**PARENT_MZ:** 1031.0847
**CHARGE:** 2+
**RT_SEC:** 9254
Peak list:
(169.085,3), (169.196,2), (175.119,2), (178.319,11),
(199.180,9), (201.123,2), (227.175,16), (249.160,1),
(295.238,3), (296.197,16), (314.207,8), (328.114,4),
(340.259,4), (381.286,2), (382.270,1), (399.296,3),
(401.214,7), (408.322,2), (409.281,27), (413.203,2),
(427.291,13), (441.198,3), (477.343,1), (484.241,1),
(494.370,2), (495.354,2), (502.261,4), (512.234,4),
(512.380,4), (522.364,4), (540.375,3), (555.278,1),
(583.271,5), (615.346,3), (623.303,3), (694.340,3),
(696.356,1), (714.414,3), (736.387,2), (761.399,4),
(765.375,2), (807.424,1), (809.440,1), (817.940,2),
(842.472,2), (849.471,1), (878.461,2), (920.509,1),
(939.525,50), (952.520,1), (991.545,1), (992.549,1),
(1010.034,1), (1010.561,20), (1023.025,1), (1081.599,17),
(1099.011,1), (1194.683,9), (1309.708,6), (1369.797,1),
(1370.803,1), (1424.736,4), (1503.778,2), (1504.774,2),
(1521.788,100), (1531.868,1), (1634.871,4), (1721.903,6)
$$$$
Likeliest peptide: LLLSLPDDLAAPGAVLTPER, 99%
PTMs: none
Share of listed intensity explained: 86%
Cleavages seen: 16 of 19
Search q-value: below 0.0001
Neutral mass: 2060.155 Da
Order not fixed by the main ion series: G13-A14, P18-E19
Peak identities: 175.119 y1, 199.180 a2, 201.123 int LS, 227.175 b2, 296.197 int LLS-H2O, 314.207 int LLS, 328.114 int PDD, 340.259 b3, 399.296 a4, 401.214 y3, 409.281 b4-H2O, 413.203 int SLPD, 427.291 b4, 441.198 int LPDD, 502.261 y4, 512.234 int PDDLA, 512.380 a5, 522.364 b5-H2O, 540.375 b5, 583.271 int PDDLAA, 615.346 y5, 714.414 y6, 761.399 y15++, 817.940 y16++, 842.472 y8, 849.471 b8-H2O, 939.525 y9, 992.549 y10-H2O, 1010.561 y10, 1081.599 y11, 1194.683 y12, 1309.708 y13, 1424.736 y14, 1503.778 y15-H2O, 1504.774 y15-NH3, 1521.788 y15, 1634.871 y16, 1721.903 y17

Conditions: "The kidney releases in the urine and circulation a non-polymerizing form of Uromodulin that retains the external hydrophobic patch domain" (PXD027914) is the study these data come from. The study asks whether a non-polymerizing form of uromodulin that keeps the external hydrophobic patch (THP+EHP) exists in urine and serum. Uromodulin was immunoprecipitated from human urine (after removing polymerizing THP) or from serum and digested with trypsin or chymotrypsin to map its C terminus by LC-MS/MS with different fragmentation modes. Sample details: organism: Homo sapiens; method: Orbitrap Fusion Lumos, trypsin digest, EThcD. Protein cleavage by trypsin. Fragmented using HCD.